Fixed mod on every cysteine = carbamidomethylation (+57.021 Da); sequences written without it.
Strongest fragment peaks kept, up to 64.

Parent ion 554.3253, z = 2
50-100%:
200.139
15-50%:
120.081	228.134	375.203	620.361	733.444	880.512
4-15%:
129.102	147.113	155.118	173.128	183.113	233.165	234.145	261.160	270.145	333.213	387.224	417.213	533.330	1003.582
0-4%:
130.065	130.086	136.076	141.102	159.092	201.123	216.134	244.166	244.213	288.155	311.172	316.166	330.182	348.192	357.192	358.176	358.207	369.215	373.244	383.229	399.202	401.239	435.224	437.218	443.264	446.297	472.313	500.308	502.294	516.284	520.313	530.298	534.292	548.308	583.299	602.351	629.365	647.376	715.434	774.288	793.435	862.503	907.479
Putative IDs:
#1 NLFISSLVSK (confidence 99%)
Molecular formula: C51H86N12O15; Precursor error: +2.2 ppm; Share of listed intensity explained: 83%; Bonds covered: 8 of 9; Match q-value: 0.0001; Precursor neutral mass: 1106.636 Da; Order not fixed by the main ion series: N1-L2
Peak identities: 147.113 y1; 234.145 y2; 333.213 y3; 446.297 y4; 533.330 y5; 620.361 y6; 733.444 y7; 880.512 y8; 228.134 b2; 375.203 b3; 129.102 y1-H2O; 130.086 y1-NH3; 216.134 y2-H2O; 602.351 y6-H2O; 715.434 y7-H2O; 862.503 y8-H2O; 357.192 b3-H2O; 358.176 b3-NH3; 200.139 a2; 173.128 int IS-CO; 183.113 int IS-H2O; 201.123 int IS; 233.165 int LF-CO; 261.160 int LF; 270.145 int ISS-H2O; 288.155 int ISS; 330.182 int FIS-H2O; 348.192 int FIS; 387.224 int SSLV; 401.239 int ISSL; 435.224 int FISS; 120.081 imm(F)

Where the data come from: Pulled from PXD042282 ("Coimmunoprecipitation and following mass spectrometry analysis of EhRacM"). The sample analysed here came from Entamoeba histolytica HM-1:IMSS. Conditions of this sample: strain: HM-1:IMSS; material: trophozoites; genotype: HA-EhRacM overexpression; treatment: DSP crosslinking; medium: BIS medium; extract: anti-HA co-immunoprecipitation eluate. The digest was prepared with trypsin. Mass spectrometer: Orbitrap Fusion Lumos.